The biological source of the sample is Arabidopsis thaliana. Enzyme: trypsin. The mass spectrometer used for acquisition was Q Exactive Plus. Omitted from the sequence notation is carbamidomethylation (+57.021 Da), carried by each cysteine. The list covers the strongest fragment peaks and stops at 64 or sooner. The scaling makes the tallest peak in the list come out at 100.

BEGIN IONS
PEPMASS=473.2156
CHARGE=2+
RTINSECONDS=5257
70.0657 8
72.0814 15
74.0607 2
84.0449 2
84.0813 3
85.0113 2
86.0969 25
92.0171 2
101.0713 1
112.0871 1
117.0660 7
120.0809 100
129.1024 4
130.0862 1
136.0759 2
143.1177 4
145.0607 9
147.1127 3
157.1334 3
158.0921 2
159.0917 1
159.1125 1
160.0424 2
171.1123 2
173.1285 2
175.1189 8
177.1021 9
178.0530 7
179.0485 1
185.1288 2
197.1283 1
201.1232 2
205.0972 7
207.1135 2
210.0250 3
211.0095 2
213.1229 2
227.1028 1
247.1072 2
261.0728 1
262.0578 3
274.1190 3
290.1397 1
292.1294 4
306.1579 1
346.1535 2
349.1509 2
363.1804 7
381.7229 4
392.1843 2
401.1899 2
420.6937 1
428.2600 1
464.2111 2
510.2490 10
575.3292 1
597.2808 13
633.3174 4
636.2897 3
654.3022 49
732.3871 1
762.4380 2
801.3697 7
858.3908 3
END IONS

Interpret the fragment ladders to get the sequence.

Precursor record: m/z 473.2156 | charge 2+ | neutral mass 944.417 Da.

y-ion series, C-terminus onward, starting at 19.018 (water plus a proton):
y1 175.1189: +156.1011 = R
y2 306.1579: +131.0390 = M
y3 363.1804: +57.0225 = G
y4 510.2490: +147.0686 = F
y5 597.2808: +87.0318 = S
y6 654.3022: +57.0214 = G
y7 801.3697: +147.0675 = F
y8 858.3908: +57.0211 = G
What remains between the final y ion and the whole peptide (MH+)? 87.03 = S

From the N-terminus, the b series, with one proton (1.007) as its origin:
b2 145.0607: +144.0534 = a gap, perhaps G + S
b3 292.1294: +147.0687 = F
b4 349.1509: +57.0215 = G

The spectrum matches SGFGSFGMR, whose calculated mass is 944.417 Da.

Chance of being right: 99%
Fragment annotation:
120.0809,imm(F)
654.3022,y6
597.2808,y5
510.2490,y4
145.0607,b2
177.1021,int(GF-CO)
175.1189,y1
363.1804,y3
801.3697,y7
117.0660,a2
205.0972,int(GF)
292.1294,b3
636.2897,y6-H2O
274.1190,b3-H2O
858.3908,y8
392.1843,y7-H2O++
464.2111,prec-H2O++
346.1535,y3-NH3
158.0921,y1-NH3
349.1509,b4
401.1899,y7++
420.6937,y8-H2O++
112.0871,imm(R-NH3)
306.1579,y2
290.1397,y5-H2O++